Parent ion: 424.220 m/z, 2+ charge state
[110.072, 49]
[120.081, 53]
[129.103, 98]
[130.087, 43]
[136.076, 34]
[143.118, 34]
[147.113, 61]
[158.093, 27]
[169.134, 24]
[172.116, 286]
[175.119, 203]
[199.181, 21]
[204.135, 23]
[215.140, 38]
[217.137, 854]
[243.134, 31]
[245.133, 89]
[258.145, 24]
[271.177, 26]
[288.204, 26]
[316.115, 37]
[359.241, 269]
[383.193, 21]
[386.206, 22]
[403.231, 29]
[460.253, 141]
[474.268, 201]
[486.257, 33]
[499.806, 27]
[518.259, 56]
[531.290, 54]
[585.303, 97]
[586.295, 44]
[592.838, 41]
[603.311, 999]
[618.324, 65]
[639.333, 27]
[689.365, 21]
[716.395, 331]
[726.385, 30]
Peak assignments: 175.119: y1+ +R; 288.204: y2+ +I; 359.241: y3+ +A; 474.268: y4+ +D; 603.311: y5+ +E; 716.395: y6+ +I; 245.133: b2+ +MI; 158.093: y1-NH3+; 271.177: y2-NH3+; 585.303: y5-H2O+; 217.137: a2+; 215.140: int(IE-CO); 243.134: int(IE); 316.115: int(EDA)
Best match: MIEDAIR
Probability: 0.80
Competing matches: MLEAQAGK (confidence 0.05)

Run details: Source organism: Homo sapiens. Spectra were acquired by HCD fragmentation.